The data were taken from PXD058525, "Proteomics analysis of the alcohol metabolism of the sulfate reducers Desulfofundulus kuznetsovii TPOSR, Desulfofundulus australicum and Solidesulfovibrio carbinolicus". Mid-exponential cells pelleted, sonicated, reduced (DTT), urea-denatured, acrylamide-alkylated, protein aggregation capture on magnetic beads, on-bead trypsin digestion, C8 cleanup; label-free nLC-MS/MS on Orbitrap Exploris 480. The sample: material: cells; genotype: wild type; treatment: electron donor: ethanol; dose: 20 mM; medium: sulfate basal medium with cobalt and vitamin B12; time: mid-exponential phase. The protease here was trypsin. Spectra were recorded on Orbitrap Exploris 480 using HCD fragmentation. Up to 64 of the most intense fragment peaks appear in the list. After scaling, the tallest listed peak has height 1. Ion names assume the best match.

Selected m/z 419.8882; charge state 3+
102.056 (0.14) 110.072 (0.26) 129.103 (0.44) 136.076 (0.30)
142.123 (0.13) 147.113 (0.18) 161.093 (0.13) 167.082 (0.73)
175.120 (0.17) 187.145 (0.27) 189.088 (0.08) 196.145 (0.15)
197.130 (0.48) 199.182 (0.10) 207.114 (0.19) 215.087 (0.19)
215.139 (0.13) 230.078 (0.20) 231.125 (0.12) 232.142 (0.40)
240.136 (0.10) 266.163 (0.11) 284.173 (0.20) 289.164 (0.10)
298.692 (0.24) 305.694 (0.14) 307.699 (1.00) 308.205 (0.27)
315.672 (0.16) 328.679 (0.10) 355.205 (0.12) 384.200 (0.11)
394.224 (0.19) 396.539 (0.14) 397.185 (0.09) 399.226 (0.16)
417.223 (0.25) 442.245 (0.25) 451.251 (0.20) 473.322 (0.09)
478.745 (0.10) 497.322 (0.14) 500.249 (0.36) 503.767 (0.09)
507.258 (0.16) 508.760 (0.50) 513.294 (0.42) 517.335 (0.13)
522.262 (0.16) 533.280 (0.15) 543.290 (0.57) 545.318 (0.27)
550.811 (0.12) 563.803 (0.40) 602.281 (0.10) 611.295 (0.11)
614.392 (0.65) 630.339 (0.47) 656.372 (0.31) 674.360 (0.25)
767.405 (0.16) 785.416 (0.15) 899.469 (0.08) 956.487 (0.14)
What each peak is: 147.113 y(1) +K; 284.173 y(2) +H; 355.205 y(3) +A; 442.245 y(4) +S; 543.290 y(5) +T; 656.372 y(6) +L; 785.416 y(7) +E; 899.469 y(8) +N; 956.487 y(9) +G; 478.745 y(9)++; 522.262 y(10)++ +S; 215.139 b(2) +IT; 602.281 b(6); 129.103 y(1)-H2O; 266.163 y(2)-H2O; 767.405 y(7)-H2O; 197.130 b(2)-H2O; 187.145 a(2); 397.185 int(TSAH); 102.056 Imm-E; 110.072 Imm-H
Assignment: ITSGNELTSAHK - confident, 99%
Calculated mass: 1256.6361 Da; Error: +5.3 ppm; Bonds covered: 10 of 11; Source protein: Peptidase (C3Y92_13140, A0A4P6I2Q2); Position in protein: 21-32; Neutral mass: 1256.643 Da